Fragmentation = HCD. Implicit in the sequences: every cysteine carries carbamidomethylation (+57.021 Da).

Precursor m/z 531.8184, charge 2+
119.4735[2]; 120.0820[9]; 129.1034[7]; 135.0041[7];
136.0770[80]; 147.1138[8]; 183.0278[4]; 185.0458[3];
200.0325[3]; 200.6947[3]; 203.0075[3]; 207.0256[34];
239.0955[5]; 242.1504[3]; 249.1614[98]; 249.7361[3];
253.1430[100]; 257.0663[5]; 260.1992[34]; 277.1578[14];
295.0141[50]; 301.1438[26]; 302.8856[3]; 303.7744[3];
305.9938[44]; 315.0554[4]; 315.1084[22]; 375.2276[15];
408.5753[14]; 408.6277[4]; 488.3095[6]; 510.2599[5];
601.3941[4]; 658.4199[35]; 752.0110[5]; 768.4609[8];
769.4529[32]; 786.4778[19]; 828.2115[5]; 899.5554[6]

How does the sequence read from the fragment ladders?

Since the precursor at m/z 531.8184 has charge 2+, its neutral mass is 1061.622 Da.

y series (read from the C-terminus; start 19.018, water plus a proton):
y1 147.1138: +128.0960 = K
y2 260.1992: +113.0854 = L/I
y3 375.2276: +115.0284 = D
y4 488.3095: +113.0819 = L/I
y5 601.3941: +113.0846 = L/I
y6 658.4199: +57.0258 = G
y7 786.4778: +128.0579 = Q
y8 899.5554: +113.0776 = L/I
Subtract the last y ion from the whole peptide (MH+): 163.07 = Y

The peptide comes out as YIQGLLDLK, calculated mass 1061.612 Da. Caveat: nothing in these steps tells L from I.

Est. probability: 99%
Identified fragments:
mz,ion
249.1614,a2
136.0770,Y immonium
658.4199,y6
260.1992,y2
769.4529,y7-NH3
786.4778,y7
375.2276,y3
277.1578,b2
147.1138,y1
768.4609,y7-H2O
129.1034,y1-H2O
488.3095,y4
899.5554,y8
601.3941,y5
242.1504,int IQ